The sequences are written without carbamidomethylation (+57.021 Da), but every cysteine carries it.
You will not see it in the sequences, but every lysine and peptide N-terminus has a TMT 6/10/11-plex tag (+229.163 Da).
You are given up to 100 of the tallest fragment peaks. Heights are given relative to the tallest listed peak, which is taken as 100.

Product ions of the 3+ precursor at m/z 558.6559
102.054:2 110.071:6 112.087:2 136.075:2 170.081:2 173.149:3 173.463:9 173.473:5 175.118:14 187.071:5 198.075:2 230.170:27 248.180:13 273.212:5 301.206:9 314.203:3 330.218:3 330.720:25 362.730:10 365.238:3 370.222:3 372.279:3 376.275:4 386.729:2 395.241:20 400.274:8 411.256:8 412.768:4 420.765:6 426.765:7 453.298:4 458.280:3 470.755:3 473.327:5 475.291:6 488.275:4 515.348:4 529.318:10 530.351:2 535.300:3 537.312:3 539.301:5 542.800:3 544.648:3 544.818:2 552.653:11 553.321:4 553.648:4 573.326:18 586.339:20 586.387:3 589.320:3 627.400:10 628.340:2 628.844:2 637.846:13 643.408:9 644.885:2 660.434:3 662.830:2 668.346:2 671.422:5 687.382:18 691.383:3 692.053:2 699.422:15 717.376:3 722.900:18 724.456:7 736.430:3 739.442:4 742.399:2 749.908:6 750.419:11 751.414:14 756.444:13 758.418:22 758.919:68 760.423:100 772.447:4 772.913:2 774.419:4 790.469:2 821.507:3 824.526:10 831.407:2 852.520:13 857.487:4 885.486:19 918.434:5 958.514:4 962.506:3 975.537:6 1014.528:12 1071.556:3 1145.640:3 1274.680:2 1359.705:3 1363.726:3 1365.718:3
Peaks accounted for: 175.118 [y1], 660.434 [y4], 330.720 [y4 2+], 395.241 [y5 2+], 975.537 [y7], 488.275 [y7 2+], 544.818 [y8 2+], 1145.640 [y9], 573.326 [y9 2+], 1274.680 [y10], 637.846 [y10 2+], 687.382 [y11 2+], 301.206 [b1], 400.274 [b2], 529.318 [b3], 586.339 [b4], 699.422 [b5], 756.444 [b6], 885.486 [b7], 1014.528 [b8], 1071.556 [b9], 750.419 [b11 2+], 515.348 [y2-NH3], 586.387 [y3-NH3], 643.408 [y4-NH3], 772.447 [y5-NH3], 386.729 [y5-NH3 2+], 958.514 [y7-NH3], 628.844 [y10-H2O 2+], 273.212 [a1], 372.279 [a2], 857.487 [a7], 552.653 [precursor-H2O 3+], 102.054 [imm E], 112.087 [imm R-NH3], 230.170 [whole tag]
Proposed sequence: AVEGIGEEGAKR
Reliability: 99%
Mods: only the fixed ones
Molecular formula: C66[13C]8H126N18[15N]2O23
Mass error: -3.3 ppm
Explained intensity: 41%
Backbone bonds with an ion: 10 of 11
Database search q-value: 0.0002
From protein: Phosphotransferase (CTHT_0014980, G0S1V6)
Position in protein: 461-472
Precursor neutral mass: 1672.946 Da
Likely interfering peptide: RGPGAALPPPGPK [z=3] - 376.275 [y1], 473.327 [y2], 530.351 [y3], 627.400 [y4], 724.456 [y5], 739.442 [b6], 821.507 [y6], 852.520 [b7]

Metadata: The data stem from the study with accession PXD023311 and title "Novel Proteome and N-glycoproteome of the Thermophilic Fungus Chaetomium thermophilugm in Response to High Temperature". The sample material stems from Thermochaetoides thermophila. Sample conditions: strain: CGMCC 3.17990; material: mycelium; medium: CCM medium; time: 3 days growth; temperature: 30, 50 and 55 °C mixed in one TMT set; fraction: 10. The digest was prepared with trypsin. Spectra from Q Exactive Plus, fragmentation method HCD.